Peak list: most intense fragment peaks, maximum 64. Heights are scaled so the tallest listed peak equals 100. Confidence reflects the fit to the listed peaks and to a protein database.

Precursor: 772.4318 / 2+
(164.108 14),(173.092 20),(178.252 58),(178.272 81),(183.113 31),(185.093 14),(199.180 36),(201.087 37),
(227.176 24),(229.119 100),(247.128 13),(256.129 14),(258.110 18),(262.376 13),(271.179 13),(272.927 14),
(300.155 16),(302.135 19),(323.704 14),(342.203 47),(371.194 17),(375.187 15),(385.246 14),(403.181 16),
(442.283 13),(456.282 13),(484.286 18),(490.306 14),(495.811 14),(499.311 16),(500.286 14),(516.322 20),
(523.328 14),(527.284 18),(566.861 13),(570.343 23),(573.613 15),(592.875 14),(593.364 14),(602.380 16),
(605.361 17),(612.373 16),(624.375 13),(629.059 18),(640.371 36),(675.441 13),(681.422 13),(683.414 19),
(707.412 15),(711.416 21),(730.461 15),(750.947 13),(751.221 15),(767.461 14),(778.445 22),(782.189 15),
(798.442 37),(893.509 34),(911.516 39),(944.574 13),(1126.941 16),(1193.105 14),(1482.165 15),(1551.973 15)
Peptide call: LLDAAGVASLLTTAEV (prob. 0.99)
PTMs: none; Elemental formula: C68H118N16O24; Cleavages seen: 8 of 15; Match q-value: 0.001; From protein: 60 kDa heat shock protein, mitochondrial (HSPD1, P10809); Position in protein: 529-544; Taxon: Homo sapiens; Neutral mass: 1542.849 Da
Peak assignments: 199.180 is a(2), 227.176 is b(2), 229.119 is y(2)-H2O, 247.128 is y(2), 258.110 is int. DAA, 300.155 is y(3)-H2O, 302.135 is int. TAE, 342.203 is b(3), 371.194 is int. LDAA, 385.246 is int. ASLL, 456.282 is a(5), 484.286 is b(5), 612.373 is a(7), 640.371 is b(7), 683.414 is a(8), 711.416 is b(8), 798.442 is b(9), 893.509 is b(10)-H2O, 911.516 is b(10)

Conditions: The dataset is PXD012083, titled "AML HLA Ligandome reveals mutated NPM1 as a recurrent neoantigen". Taxonomy: Homo sapiens. Sample details: clinical group: acute myeloid leukemia; extract: HLA-bound peptides (immunoprecipitation). Peptides analyzed as is, no protease digest. Fragmentation: HCD.